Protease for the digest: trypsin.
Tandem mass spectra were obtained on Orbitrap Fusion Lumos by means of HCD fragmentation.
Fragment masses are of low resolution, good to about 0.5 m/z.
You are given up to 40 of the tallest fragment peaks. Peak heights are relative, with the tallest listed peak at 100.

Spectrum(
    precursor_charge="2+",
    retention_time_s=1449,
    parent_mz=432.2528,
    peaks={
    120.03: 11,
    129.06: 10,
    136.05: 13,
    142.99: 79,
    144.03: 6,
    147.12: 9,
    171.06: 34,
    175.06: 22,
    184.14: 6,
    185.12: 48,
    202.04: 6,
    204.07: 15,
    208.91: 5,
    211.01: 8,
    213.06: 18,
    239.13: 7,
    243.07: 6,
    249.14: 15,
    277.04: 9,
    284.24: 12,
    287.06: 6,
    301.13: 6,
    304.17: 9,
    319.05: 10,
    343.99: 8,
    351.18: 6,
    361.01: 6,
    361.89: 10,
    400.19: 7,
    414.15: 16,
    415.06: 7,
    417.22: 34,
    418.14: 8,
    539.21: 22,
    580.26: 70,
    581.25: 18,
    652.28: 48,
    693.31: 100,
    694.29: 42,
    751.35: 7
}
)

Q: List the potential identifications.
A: AVLYLER (prob. 99%)

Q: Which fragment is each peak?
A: 175.06 is y1, 304.17 is y2, 417.22 is y3, 580.26 is y4, 693.31 is y5, 171.06 is b2, 284.24 is b3, 287.06 is y2-NH3, 400.19 is y3-NH3, 142.99 is a2, 136.05 is immonium Y, 418.14 is y3 13C, 581.25 is y4 13C, 694.29 is y5 13C

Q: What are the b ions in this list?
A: b2 and b3.

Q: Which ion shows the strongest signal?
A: m/z 693.31 is y5: the last 5 residues (LYLER), charge 1+.